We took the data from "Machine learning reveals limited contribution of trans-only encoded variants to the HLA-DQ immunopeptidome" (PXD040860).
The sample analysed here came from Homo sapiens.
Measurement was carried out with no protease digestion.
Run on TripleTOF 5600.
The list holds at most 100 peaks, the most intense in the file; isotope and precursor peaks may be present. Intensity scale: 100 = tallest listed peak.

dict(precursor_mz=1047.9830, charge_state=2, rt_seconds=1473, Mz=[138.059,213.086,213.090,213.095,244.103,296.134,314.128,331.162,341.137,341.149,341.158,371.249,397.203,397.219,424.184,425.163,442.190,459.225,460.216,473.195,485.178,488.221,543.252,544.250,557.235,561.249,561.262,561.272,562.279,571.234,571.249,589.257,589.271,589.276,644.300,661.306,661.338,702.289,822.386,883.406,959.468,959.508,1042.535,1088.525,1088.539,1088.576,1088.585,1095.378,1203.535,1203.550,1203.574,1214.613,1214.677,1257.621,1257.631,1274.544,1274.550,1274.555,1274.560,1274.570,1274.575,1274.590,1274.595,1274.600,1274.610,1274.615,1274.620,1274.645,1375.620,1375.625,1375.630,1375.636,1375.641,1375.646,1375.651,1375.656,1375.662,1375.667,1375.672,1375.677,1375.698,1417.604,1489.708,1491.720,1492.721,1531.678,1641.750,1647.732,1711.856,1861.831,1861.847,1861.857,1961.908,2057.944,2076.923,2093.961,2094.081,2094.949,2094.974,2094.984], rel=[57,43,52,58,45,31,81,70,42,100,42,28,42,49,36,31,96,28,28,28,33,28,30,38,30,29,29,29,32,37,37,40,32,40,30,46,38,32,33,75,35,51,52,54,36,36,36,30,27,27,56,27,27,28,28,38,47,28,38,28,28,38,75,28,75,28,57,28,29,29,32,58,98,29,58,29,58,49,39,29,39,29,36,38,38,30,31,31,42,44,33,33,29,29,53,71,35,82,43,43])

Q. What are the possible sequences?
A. TPDQFMTADETRNLQNVD
Certainty: very strong

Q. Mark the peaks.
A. [(314.128, "b3"), (424.184, "b4-H2O"), (425.163, "b4-NH3"), (442.190, "b4"), (561.272, "a5"), (571.249, "b5-H2O"), (589.257, "b5"), (702.289, "b6-H2O"), (959.508, "y8"), (1088.539, "y9"), (1203.550, "y10"), (1274.595, "y11"), (1375.620, "b12-H2O"), (1375.646, "y12"), (1961.908, "b17"), (2094.949, "p")]

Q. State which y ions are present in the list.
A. y8, y9, y10, y11 and y12.

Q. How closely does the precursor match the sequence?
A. The calculated value is m/z 1047.9735, and the resulting error is +9.1 ppm.

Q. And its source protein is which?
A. CD44 antigen (CD44, P16070), residues 720 to 737.